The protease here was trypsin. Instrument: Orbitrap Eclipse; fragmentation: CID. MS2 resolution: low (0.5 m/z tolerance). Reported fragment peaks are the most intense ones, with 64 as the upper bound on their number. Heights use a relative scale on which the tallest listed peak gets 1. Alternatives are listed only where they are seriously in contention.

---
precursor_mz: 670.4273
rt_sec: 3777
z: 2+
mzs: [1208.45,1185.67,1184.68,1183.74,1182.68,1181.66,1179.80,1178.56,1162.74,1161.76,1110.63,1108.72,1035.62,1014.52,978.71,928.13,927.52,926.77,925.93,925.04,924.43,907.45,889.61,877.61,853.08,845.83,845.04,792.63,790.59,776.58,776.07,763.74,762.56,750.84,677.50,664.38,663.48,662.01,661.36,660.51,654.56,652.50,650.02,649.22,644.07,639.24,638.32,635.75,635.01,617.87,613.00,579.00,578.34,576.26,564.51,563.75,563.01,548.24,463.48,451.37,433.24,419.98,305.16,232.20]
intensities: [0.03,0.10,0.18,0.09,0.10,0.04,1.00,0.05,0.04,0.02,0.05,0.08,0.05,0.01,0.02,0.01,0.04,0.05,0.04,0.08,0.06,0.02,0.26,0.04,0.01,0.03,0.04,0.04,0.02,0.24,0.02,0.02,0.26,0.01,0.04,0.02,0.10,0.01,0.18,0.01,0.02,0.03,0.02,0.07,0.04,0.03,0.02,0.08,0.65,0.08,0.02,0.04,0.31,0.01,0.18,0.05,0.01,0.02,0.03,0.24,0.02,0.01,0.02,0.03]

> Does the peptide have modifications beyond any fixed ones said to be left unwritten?
Yes. Modification(s): a TMTpro tag on the N-terminus and a TMTpro tag on K7.

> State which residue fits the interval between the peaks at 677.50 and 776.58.
Gap of 99.08 observed, consistent with residue mass 99.07 for valine (V).

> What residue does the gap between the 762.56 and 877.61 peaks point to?
The two peaks differ by 115.05; this matches aspartate (D), residue mass 115.03.

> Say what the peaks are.
| m/z | ion |
|---|---|
| 451.37 | y1 |
| 463.48 | b2 |
| 564.51 | y2 |
| 578.34 | b3 |
| 661.36 | parent-H2O^2+ |
| 663.48 | y3 |
| 664.38 | y3 M+1 |
| 677.50 | b4 |
| 762.56 | y4 |
| 763.74 | y4 M+1 |
| 776.58 | b5 |
| 877.61 | y5 |
| 889.61 | b6 |
| 978.71 | y6 |

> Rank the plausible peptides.
1) (+304.21)-GTDVVIK(+304.21) [very high, 98%]

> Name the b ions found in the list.
b2, b3, b4, b5 and b6.

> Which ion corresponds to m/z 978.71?
Ion y6 is the peak at m/z 978.71: the last 6 residues (TDVVIK), charge 1+.

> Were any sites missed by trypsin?
Missed sites: 0.